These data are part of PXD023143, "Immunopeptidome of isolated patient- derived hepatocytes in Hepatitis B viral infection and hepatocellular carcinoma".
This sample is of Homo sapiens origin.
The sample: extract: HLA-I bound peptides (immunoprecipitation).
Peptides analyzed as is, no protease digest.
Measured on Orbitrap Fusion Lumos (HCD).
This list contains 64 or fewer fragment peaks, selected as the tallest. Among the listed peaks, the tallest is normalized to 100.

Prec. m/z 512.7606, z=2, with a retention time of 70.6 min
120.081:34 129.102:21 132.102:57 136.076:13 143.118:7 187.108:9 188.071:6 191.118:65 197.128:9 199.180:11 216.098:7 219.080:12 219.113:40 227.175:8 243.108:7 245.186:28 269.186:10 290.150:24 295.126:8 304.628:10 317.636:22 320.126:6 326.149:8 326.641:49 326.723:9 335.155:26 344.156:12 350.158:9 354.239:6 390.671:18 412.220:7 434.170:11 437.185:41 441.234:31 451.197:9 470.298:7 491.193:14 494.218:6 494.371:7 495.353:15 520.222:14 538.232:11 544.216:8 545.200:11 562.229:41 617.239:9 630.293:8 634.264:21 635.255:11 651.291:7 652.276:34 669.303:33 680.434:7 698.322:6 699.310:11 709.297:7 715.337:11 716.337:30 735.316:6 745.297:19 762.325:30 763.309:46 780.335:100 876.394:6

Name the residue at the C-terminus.
L/I, that is, leucine or isoleucine.

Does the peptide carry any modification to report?
Yes, the peptide carries oxidation on M4.

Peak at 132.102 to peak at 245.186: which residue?
A gap of 113.084 fits leucine or isoleucine (L/I), residue mass 113.084.

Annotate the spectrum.
132.10,y1
245.19,y2
219.11,b2
290.15,b3
437.19,b4
538.23,b5
652.28,b6
780.34,b7
227.18,y2-H2O
520.22,b5-H2O
634.26,b6-H2O
635.26,b6-NH3
716.34,b7-CH4SO
762.33,b7-H2O
763.31,b7-NH3
876.39,b8-NH3
191.12,a2
216.10,internal TN
219.08,internal AM[+15.9949]
243.11,internal NQ
320.13,internal AM[+15.9949]T
344.16,internal TNQ
434.17,internal AM[+15.9949]TN
491.19,internal M[+15.9949]TNQ
120.08,imm F

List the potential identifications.
AFAM[+15.9949]TNQIL (confidence 99%)

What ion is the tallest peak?
m/z 780.335, ion b7, the first 7 residues (AFAMTNQ), charge 1+.